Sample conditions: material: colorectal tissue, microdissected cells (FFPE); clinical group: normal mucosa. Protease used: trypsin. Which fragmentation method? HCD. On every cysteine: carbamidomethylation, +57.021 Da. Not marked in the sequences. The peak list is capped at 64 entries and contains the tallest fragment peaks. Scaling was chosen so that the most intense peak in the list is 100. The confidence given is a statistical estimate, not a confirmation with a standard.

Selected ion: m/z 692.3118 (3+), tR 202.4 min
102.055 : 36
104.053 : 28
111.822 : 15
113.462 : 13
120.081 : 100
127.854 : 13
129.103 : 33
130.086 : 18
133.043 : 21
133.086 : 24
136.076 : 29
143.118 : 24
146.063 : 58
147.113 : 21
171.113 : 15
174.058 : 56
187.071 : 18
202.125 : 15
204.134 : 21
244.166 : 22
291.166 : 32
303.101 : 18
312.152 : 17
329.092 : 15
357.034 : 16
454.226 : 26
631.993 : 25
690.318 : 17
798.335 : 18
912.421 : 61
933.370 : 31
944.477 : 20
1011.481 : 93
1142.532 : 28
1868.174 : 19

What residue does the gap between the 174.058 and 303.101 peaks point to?
A difference of 129.043 is observed; it matches glutamate (E), residue mass 129.043.

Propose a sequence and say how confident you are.
[Acetyl]-MEGCVSNLMVCNLAYSGK, probability 99%

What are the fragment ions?
147.113 [y1], 204.134 [y2], 291.166 [y3], 454.226 [y4], 912.421 [y8], 1011.481 [y9], 1142.532 [y10], 174.058 [b1], 303.101 [b2], 933.370 [b8], 129.103 [y1-H2O], 130.086 [y1-NH3], 146.063 [a1], 187.071 [internal-EG], 102.055 [E immonium], 104.053 [M immonium], 133.043 [C(cam) immonium], 136.076 [Y immonium]